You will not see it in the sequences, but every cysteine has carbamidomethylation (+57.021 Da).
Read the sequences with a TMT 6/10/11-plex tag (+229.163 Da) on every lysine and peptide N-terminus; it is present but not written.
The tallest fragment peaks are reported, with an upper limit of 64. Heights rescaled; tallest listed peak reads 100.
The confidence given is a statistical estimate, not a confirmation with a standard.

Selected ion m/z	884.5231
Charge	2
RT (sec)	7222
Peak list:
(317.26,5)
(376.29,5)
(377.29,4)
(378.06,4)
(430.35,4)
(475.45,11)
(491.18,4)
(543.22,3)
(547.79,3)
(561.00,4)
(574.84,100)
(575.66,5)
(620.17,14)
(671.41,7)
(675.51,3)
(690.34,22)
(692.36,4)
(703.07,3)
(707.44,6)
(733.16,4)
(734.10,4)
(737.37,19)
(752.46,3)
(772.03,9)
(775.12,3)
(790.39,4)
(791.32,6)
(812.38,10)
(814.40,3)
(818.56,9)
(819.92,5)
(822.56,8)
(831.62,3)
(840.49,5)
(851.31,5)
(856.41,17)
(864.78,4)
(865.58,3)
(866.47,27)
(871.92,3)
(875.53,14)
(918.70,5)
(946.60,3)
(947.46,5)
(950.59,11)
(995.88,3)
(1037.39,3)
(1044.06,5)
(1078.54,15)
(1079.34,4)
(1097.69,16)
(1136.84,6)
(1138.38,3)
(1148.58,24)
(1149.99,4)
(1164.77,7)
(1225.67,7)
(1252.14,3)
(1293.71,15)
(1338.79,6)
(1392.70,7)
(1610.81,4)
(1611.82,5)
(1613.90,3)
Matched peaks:
ion	m/z
y1	376.29
y2	475.45
y4	675.51
y5	822.56
y6	950.59
y7	1097.69
y8	1225.67
y9	1338.79
b1	317.26
b2	430.35
b4	671.41
b5	818.56
b6	946.60
b8	1164.77
b9	1293.71
b10	1392.70
parent-H2O++	875.53
Ranked matches:
1) SILQFQFAEVK - 99%
Chemical formula: C78[13C]8H136N16[15N]2O21 | Calculated monoisotopic mass: 1767.0337 Da | Mass error: -1.1 ppm | Cleavages seen: 10 of 10 | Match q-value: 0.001 | Observed mass: 1767.032 Da | Residues the ladder does not order: none

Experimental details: The sample comes from Homo sapiens. Sample details: fraction: 5. Proteins were cut into peptides with trypsin. Spectra from Orbitrap Fusion Lumos, fragmentation method CID. Fragment masses are of low resolution, good to about 0.5 m/z.